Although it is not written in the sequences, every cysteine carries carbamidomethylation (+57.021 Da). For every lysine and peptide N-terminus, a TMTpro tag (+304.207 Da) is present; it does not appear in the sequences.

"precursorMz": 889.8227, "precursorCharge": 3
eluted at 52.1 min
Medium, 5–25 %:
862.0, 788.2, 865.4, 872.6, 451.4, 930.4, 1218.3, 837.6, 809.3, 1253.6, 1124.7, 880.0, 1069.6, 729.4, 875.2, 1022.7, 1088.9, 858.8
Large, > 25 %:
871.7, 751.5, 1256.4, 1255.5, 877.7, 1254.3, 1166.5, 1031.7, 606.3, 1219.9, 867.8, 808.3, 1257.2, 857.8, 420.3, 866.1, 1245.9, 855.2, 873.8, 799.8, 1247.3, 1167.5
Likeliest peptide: DADSDENDKGEKK (secure, 99%)
Chemical formula: C88[13C]28H191N21[15N]8O40 | Calculated monoisotopic mass: 2666.4505 Da | Intensity explained: 37% | Bonds covered: 8 of 12 | Protein: Pumilio homolog 1 (PUM1, Q14671) | Protein positions: 244-256 | Precursor neutral mass: 2666.446 Da | Stretches of unproven order: S4-D5, N7-D8, G10-K12
Identified fragments:
mz,ion
451.4,y1
1069.6,y4
751.5,y5^2
866.1,y7^2
930.4,y8^2
1031.7,y10^2
1088.9,y11^2
1124.7,y12^2
420.3,b1
606.3,b3
808.3,b5
1166.5,b8
799.8,b9^2
1022.7,y10-H2O^2
1167.5,b8+i

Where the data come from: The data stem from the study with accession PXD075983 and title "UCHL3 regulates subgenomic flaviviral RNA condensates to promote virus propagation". Taxonomy: Homo sapiens. Sample conditions: strain: HEK293; material: streptavidin pulldown of cell lysate; extract: biotinylated proteins (BASU proximity labelling, streptavidin enrichment); mixed conditions: ZIKV sfRNA-BoxB or control RNA motif, Zika virus or mock infection. Proteolysis: trypsin. Run on Q Exactive HF, fragmented with CID. Fragment tolerance: 0.5 m/z.